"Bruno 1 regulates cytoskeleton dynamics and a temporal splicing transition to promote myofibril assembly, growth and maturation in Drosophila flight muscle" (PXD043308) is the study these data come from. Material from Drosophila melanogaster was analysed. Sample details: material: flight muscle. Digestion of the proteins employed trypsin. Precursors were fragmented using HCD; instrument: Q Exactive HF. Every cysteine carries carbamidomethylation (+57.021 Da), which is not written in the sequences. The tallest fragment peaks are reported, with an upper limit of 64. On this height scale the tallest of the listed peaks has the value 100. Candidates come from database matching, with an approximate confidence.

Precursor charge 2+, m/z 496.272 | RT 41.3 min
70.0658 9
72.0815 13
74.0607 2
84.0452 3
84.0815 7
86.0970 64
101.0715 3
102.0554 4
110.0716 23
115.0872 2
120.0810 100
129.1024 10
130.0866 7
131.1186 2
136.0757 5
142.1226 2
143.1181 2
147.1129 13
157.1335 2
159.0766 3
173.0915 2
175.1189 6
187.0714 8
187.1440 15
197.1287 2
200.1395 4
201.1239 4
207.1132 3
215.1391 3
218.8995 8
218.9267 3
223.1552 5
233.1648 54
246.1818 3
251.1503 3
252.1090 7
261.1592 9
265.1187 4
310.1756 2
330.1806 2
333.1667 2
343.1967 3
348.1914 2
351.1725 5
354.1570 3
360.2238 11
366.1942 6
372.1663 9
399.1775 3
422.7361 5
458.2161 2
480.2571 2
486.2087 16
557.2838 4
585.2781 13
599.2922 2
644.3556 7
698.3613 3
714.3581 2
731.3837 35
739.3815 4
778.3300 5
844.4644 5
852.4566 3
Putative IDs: {"FLSFHNVK": "99%"}
Mods: none | Theoretical neutral mass: 990.5287 Da | Intensity explained: 74% | Bonds covered: 6 of 7 | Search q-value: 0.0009 | Protein: Distal membrane arm assembly component 2 (Dmac2, Q9VPC1) | Location: 197-204 | Organism: Drosophila melanogaster | Measured neutral mass: 990.529 Da | Order taken from the database: F4-H5
Peaks accounted for:
72.08	imm. V
84.08	imm. K-NH3
86.10	imm. L/I
110.07	imm. H
120.08	imm. F
129.10	y(1)-H2O
130.09	y(1)-NH3
147.11	y(1)
201.12	internal LS
233.16	a(2)
246.18	y(2)
252.11	internal HN
261.16	b(2)
330.18	b(3)-H2O
343.20	y(3)-NH3
348.19	b(3)
354.16	internal SFH-H2O
360.22	y(3)
366.19	y(6)++
372.17	internal SFH
399.18	internal FHN
422.74	y(7)++
480.26	y(4)-NH3
486.21	internal SFHN
644.36	y(5)
714.36	y(6)-NH3
731.38	y(6)
844.46	y(7)